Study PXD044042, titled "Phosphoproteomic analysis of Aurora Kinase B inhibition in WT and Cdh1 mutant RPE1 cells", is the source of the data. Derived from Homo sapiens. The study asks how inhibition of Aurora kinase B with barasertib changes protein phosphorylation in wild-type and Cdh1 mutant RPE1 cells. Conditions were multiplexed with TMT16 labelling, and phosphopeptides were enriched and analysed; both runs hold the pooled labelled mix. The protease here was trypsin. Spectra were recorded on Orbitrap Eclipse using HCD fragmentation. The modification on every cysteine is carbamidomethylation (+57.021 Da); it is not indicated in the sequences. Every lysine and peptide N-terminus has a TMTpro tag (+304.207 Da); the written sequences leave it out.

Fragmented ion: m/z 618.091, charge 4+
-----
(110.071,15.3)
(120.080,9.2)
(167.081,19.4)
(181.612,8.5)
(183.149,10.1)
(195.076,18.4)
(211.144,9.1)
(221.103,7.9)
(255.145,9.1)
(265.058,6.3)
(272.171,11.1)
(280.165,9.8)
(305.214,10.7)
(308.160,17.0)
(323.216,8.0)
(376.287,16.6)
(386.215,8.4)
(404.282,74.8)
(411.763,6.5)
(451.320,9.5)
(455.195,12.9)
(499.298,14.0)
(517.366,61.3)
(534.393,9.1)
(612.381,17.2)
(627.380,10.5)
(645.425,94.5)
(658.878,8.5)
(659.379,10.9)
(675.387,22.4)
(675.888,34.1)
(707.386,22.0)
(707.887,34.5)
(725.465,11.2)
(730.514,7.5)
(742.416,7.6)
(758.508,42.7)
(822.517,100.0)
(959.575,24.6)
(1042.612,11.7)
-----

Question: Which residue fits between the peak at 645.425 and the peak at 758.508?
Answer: A residue mass of 113.084, that of leucine or isoleucine (L/I), matches the observed gap of 113.083.

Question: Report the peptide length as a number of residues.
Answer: 18 residues in total.

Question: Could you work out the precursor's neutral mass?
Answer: 2468.335 Da. Working: subtract the proton mass 1.00728 from the m/z, then multiply by 4.

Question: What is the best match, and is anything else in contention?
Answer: VIQLMPS(ph)PIM(ox)HPLILNPR 95%; else VIQLM(ox)PS(ph)PIMHPLILNPR 5%

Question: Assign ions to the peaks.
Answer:
imm H 110.071
internal PI-CO 183.149
internal PI 211.144
y2-NH3 255.145
internal PS(ph) 265.058
y2 272.171
whole tag 305.214
a1 376.287
y3 386.215
b1 404.282
y7++ 411.763
y4 499.298
b2 517.366
y5 612.381
b3 645.425
y11++ 658.878
y11++ 13C 659.379
y6 725.465
a4 730.514
b4 758.508
y7 822.517
y8 959.575
y9-CH4SO 1042.612

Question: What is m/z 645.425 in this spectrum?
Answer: The annotation at m/z 645.425 is b3, which stands for the first 3 residues (VIQ), charge 1+.

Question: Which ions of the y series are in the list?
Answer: y2, y3, y4, y5, y6, y7, y8 and y11.

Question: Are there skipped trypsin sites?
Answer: Count: 0.